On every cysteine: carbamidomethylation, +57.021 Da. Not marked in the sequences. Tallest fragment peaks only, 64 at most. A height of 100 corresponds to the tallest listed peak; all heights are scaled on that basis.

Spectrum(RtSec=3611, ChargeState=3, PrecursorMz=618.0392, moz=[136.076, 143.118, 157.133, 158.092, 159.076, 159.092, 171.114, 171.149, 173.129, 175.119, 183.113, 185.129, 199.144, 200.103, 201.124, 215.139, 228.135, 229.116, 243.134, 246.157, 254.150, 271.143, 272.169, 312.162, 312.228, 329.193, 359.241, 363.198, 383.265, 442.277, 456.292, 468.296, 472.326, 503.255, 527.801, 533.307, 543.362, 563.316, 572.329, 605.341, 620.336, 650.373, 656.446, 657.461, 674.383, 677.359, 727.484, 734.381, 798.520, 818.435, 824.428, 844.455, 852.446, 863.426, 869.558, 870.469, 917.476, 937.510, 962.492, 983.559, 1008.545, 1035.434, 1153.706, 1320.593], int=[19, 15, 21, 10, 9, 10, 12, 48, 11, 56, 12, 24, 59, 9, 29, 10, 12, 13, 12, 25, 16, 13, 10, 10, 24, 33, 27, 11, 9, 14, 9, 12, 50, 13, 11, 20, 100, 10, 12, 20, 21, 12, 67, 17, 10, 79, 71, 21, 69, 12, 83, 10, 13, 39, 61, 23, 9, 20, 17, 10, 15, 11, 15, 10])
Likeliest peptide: VVLAGTSAGGGLAAAIALLAR
Confidence: confident
Alternative assignments: none
Elemental formula: C82H146N24O24
Precursor mass error: +0.9 ppm
Bond coverage: 14 of 20
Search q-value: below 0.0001
From protein: Esterase (FRAAL2468, Q0RMX9)
Protein positions: 180-200
Protein's organism: Frankia alni
Precursor neutral mass: 1851.096 Da
Explained peaks: 175.119 = y(1) +R; 246.157 = y(2) +A; 359.241 = y(3) +L; 472.326 = y(4) +L; 543.362 = y(5) +A; 656.446 = y(6) +I; 727.484 = y(7) +A; 798.520 = y(8) +A; 869.558 = y(9) +A; 1153.706 = y(13); 199.144 = b(2) +VV; 312.228 = b(3) +L; 383.265 = b(4) +A; 870.469 = b(11); 983.559 = b(12) +L; 158.092 = y(1)-NH3; 171.149 = a(2); 143.118 = int GL-CO; 157.133 = int LA-CO; 159.076 = int GT; 171.114 = int GL; 185.129 = int LA; 228.135 = int GGL

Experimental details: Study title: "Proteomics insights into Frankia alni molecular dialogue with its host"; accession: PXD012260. The sample under study is from Frankia alni ACN14a. The sample: strain: ACN14a. Protease for the digest: trypsin. Spectra were acquired on Q Exactive.